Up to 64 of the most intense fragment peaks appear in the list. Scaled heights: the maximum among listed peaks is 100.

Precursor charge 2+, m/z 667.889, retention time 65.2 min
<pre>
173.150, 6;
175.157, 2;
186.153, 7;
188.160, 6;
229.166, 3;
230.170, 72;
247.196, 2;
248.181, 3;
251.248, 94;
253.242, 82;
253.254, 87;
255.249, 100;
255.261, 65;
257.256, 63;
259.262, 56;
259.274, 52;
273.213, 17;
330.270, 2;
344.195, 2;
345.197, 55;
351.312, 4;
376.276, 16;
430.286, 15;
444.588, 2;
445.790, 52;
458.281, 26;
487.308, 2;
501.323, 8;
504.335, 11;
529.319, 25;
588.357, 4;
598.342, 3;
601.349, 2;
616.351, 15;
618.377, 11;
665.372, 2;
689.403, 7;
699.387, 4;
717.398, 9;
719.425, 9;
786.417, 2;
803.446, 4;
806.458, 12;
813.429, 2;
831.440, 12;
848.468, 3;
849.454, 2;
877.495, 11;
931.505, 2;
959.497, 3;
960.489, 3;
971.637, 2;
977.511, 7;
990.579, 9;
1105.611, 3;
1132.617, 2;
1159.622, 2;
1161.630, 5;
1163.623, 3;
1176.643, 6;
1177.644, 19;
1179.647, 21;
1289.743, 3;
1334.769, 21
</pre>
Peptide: [+229.1629]-DLASTNQK[+229.1629]
Match confidence: very high
Alternative assignments: none
Molecular formula: C51[13C]8H101N13[15N]2O19 | Share of listed intensity explained: 32% | Cleavages seen: 7 of 7 | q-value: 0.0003 | Measured neutral mass: 1333.763 Da | Order not fixed by the main ion series: none
Annotated peaks:
* 230.170 = intact tag
* 345.197 = b1
* 376.276 = y1
* 430.286 = a2
* 458.281 = b2
* 487.308 = y2-17
* 501.323 = a3
* 504.335 = y2
* 529.319 = b3
* 588.357 = a4
* 598.342 = b4-18
* 601.349 = y3-17
* 616.351 = b4
* 618.377 = y3
* 689.403 = a5
* 699.387 = b5-18
* 717.398 = b5
* 719.425 = y4
* 803.446 = a6
* 806.458 = y5
* 813.429 = b6-18
* 831.440 = b6
* 877.495 = y6
* 931.505 = a7
* 959.497 = b7
* 990.579 = y7
* 1334.769 = prec

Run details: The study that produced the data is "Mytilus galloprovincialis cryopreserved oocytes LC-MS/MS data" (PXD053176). Source organism: Mytilus galloprovincialis. Recorded for this sample: material: oocytes; multiplexed conditions: seawater control, DMSO 1.5 M, ethylene glycol 1.5 M, each cryoprotectant with flash freezing or monitored slow freezing; fraction: 4. Digestion of the proteins employed trypsin. The instrument used was LTQ Orbitrap Elite.